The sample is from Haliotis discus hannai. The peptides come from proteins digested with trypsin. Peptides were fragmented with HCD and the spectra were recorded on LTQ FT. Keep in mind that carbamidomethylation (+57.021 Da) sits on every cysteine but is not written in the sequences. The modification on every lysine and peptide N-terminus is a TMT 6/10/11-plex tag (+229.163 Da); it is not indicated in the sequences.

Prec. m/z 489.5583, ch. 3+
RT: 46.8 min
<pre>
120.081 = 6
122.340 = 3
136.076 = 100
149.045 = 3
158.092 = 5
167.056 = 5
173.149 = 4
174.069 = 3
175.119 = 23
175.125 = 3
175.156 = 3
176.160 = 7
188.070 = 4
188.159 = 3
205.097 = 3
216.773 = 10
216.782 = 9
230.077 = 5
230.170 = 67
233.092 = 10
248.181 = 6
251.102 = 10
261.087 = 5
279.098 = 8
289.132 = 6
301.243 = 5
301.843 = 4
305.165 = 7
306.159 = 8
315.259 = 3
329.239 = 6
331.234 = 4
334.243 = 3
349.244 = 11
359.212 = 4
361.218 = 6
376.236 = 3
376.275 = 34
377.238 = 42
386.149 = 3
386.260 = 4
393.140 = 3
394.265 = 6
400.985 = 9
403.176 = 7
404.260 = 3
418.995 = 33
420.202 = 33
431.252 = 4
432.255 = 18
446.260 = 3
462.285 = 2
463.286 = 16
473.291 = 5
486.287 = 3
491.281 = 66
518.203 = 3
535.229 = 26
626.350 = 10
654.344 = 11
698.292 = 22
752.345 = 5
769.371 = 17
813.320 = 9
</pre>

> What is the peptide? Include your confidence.
FNYDYDNMR
How sure: high, 99%
Runners-up: none

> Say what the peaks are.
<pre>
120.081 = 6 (immonium F)
122.340 = 3 (?)
136.076 = 100 (immonium Y)
149.045 = 3 (?)
158.092 = 5 (y1-NH3)
167.056 = 5 (?)
173.149 = 4 (?)
174.069 = 3 (?)
175.119 = 23 (y1)
175.125 = 3 (?)
175.156 = 3 (?)
176.160 = 7 (?)
188.070 = 4 (?)
188.159 = 3 (?)
205.097 = 3 (?)
216.773 = 10 (?)
216.782 = 9 (?)
230.077 = 5 (internal DN)
230.170 = 67 (intact tag)
233.092 = 10 (?)
248.181 = 6 (?)
251.102 = 10 (internal YD-CO)
261.087 = 5 (?)
279.098 = 8 (internal YD)
289.132 = 6 (y2-NH3)
301.243 = 5 (?)
301.843 = 4 (?)
305.165 = 7 (?)
306.159 = 8 (y2)
315.259 = 3 (?)
329.239 = 6 (?)
331.234 = 4 (?)
334.243 = 3 (?)
349.244 = 11 (a1)
359.212 = 4 (?)
361.218 = 6 (?)
376.236 = 3 (?)
376.275 = 34 (?)
377.238 = 42 (b1)
386.149 = 3 (?)
386.260 = 4 (?)
393.140 = 3 (internal NYD)
394.265 = 6 (?)
400.985 = 9 (?)
403.176 = 7 (y3-NH3)
404.260 = 3 (?)
418.995 = 33 (?)
420.202 = 33 (y3)
431.252 = 4 (?)
432.255 = 18 (?)
446.260 = 3 (?)
462.285 = 2 (?)
463.286 = 16 (a2)
473.291 = 5 (?)
486.287 = 3 (?)
491.281 = 66 (b2)
518.203 = 3 (y4-NH3)
535.229 = 26 (y4)
626.350 = 10 (a3)
654.344 = 11 (b3)
698.292 = 22 (y5)
752.345 = 5 (b4-NH3)
769.371 = 17 (b4)
813.320 = 9 (y6)
</pre>

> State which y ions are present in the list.
y1, y2, y3, y4, y5 and y6.

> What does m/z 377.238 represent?
Ion: b1. m/z: 377.238. Corresponds to the first residue (F), charge 1+.

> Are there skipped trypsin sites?
Count: 0.

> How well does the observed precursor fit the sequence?
The mass error is +2.2 ppm, as the calculated m/z is 489.5572.